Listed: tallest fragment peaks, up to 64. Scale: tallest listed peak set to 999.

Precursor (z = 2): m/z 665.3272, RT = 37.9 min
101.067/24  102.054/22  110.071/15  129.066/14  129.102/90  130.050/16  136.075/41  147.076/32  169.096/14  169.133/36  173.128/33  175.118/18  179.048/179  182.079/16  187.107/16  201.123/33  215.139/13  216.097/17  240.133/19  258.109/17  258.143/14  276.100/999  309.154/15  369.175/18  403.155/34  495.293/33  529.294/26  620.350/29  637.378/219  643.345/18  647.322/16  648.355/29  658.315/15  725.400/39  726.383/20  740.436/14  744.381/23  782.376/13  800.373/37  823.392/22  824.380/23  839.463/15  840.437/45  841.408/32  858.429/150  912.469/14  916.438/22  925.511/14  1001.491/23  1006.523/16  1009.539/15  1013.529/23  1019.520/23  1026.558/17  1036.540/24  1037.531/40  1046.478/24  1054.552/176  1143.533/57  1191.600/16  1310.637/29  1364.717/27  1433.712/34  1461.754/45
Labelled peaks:
- y1 +C[Carbamidomethyl], 179.048
- y2 +P, 276.100
- b2 +SL, 201.123
- b5 +EKA, 529.294
- b6 +N, 643.345
- b7 +T, 744.381
- b8 +N, 858.429
- b10 +PV, 1054.552
- b7-18, 726.383
- b8-17, 841.408
- b10-18, 1036.540
- b10-17, 1037.531
- a2, 173.128
- a10, 1026.558
- internal-NT, 216.097
- internal-EK-18, 240.133
- internal-EK, 258.143
- imm. E, 102.054
Peptide candidates: {"SLEKANTNPVPC[Carbamidomethyl]": "99%"}
Molecular formula: C55H92N16O20S
Monoisotopic mass: 1328.6395 Da
Mass error: +0.3 ppm
Matched intensity: 58%
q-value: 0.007
Source protein: Mitotic interactor and substrate of PLK1 (Misp, Q9D279)
Position in protein: 172-183
Taxon: Mus musculus
Observed mass: 1328.640 Da
Order not shown by the fragments: S1-L2, E3-A5, P9-V10

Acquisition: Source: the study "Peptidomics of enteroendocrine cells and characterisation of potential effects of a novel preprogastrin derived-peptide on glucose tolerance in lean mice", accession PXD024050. Sample origin: Mus musculus. Which protease was used? None; the peptides were measured undigested. MS/MS acquired on Q Exactive.